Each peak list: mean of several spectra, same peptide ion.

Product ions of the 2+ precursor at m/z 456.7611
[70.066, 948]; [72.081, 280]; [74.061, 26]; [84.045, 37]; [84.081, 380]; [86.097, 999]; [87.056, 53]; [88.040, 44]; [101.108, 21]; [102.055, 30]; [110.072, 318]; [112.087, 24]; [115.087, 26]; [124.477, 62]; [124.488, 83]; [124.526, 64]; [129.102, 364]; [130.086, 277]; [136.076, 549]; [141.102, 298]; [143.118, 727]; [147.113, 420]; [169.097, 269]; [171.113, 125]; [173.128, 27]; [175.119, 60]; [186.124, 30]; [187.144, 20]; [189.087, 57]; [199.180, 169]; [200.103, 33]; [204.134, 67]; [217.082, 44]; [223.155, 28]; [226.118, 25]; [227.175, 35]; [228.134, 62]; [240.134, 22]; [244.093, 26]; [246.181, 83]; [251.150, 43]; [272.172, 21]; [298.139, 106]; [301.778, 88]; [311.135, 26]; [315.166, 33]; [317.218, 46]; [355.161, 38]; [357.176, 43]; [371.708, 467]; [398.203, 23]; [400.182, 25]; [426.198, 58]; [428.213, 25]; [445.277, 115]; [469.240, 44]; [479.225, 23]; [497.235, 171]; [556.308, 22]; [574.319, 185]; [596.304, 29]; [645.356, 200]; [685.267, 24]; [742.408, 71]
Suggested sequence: GLPAEGAAVK [99%]
Molecular formula: C40H69N11O13
Calculated mass: 911.5076 Da
Bonds covered: 7 of 9
Interpreted peaks:
| m/z | ion |
|---|---|
| 147.113 | y1 |
| 246.181 | y2 |
| 317.218 | y3 |
| 445.277 | y5 |
| 574.319 | y6 |
| 645.356 | y7 |
| 742.408 | y8 |
| 371.708 | y8^2+ |
| 171.113 | b2 |
| 596.304 | b7 |
| 129.102 | y1-H2O |
| 130.086 | y1-NH3 |
| 556.308 | y6-H2O |
| 143.118 | a2 |
| 141.102 | internal PA-CO |
| 169.097 | internal PA |
| 200.103 | internal GAA |
| 298.139 | internal PAE |
| 355.161 | internal PAEG |
| 426.198 | internal PAEGA |
| 497.235 | internal PAEGAA |
| 70.066 | immonium P |
| 72.081 | immonium V |
| 84.045 | immonium E-H2O |
| 84.081 | immonium K-NH3 |
| 86.097 | immonium L/I |
| 101.108 | immonium K |
| 102.055 | immonium E |

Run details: Sample: Escherichia coli. The fragments were produced by HCD.